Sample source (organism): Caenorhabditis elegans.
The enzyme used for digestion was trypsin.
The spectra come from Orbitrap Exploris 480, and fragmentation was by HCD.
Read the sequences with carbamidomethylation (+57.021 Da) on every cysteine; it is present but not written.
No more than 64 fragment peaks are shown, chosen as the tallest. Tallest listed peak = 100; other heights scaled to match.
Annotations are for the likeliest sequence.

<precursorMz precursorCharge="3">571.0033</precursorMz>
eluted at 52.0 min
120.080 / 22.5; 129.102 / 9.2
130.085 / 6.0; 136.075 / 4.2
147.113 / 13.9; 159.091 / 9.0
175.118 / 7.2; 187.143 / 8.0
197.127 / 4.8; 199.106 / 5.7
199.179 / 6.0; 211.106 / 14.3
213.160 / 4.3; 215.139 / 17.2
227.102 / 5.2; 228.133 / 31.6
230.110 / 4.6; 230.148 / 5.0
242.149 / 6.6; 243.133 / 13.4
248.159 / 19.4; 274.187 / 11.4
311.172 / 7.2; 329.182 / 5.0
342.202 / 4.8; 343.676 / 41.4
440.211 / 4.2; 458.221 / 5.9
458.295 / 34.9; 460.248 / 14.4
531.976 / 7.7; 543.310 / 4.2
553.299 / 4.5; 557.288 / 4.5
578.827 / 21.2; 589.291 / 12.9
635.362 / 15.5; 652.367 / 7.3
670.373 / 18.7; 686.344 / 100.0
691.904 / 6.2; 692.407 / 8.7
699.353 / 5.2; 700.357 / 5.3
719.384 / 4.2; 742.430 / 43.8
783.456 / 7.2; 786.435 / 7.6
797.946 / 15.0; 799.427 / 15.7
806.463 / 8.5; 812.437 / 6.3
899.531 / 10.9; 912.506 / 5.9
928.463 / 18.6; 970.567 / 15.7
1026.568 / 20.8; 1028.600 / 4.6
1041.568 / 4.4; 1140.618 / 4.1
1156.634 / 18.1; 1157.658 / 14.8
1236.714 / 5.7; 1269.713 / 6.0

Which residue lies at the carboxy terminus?
K, that is, lysine.

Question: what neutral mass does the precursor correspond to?
Evaluating 3 × (m/z − 1.00728) gives 1709.988 Da.

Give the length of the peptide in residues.
It has 15 residues.

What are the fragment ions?
147.113 [y1] | 248.159 [y2] | 458.295 [y4] | 786.435 [y7] | 899.531 [y8] | 970.567 [y9] | 1156.634 [y10] | 578.827 [y10 2+] | 1269.713 [y11] | 635.362 [y11 2+] | 691.904 [y12 2+] | 742.430 [y13 2+] | 806.463 [y14 2+] | 228.133 [b2] | 329.182 [b3] | 129.102 [y1-H2O] | 130.085 [y1-NH3] | 230.148 [y2-H2O] | 797.946 [y14-NH3 2+] | 211.106 [b2-NH3] | 311.172 [b3-H2O] | 242.149 [internal-AIG] | 159.091 [immonium W] | 692.407 [y12 2+ iso1]

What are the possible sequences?
VQTLIWAIGRDPLTK (prob. 99%)

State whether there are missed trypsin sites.
Yes, 1; the enzyme did not cut after R10.

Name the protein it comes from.
Glutathione reductase, mitochondrial (gsr-1, Q93379), residues 271 to 285.

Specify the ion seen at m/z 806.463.
Peak m/z 806.463 -> y14 2+: the last 14 residues (QTLIWAIGRDPLTK), charge 2+.

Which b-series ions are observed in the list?
b2 and b3.